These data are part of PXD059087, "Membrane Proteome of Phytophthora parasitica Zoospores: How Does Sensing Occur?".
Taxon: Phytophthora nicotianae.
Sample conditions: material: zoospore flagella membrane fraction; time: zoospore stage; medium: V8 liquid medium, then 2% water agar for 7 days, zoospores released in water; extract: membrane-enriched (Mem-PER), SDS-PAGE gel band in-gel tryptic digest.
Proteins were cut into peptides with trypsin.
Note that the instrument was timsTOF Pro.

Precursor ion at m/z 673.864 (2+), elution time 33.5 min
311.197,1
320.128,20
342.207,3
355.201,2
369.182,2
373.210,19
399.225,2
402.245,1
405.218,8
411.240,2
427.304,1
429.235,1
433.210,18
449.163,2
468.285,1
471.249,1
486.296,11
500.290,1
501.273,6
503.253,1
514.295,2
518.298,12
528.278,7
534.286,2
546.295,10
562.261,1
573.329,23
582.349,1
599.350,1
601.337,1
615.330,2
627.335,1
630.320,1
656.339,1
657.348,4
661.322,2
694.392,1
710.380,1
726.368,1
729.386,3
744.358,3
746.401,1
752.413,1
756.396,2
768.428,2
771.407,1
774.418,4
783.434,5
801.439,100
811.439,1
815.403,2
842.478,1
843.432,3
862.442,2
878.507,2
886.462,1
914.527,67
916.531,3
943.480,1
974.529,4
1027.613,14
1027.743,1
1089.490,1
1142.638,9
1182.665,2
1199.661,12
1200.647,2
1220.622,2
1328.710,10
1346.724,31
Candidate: FGDLIEVSLPEK
Estimated confidence: 99%
Mods: none; Calculated mass: 1345.7129 Da; Bond coverage: 8 of 11; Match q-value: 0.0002; Order not fixed by the main ion series: E6-V7, P10-K12
Peaks accounted for: 801.439 (y(7)), 914.527 (y(8)), 1346.724 (precursor), 573.329 (y(5)), 320.128 (b(3)), 373.210 (y(3)), 433.210 (b(4)), 1027.613 (y(9)), 1199.661 (y(11)), 518.298 (a(5)), 486.296 (y(4)), 546.295 (b(5)), 1142.638 (y(10)), 405.218 (a(4)), 528.278 (b(5)-H2O), 783.434 (y(7)-H2O), 974.529 (b(9)), 774.418 (b(7)), 843.432 (b(8)-H2O), 342.207 (DLI internal), 399.225 (GDLI internal), 355.201 (y(3)-H2O), 756.396 (b(7)-H2O), 429.235 (IEVS internal), 471.249 (DLIE internal), 468.285 (y(4)-H2O)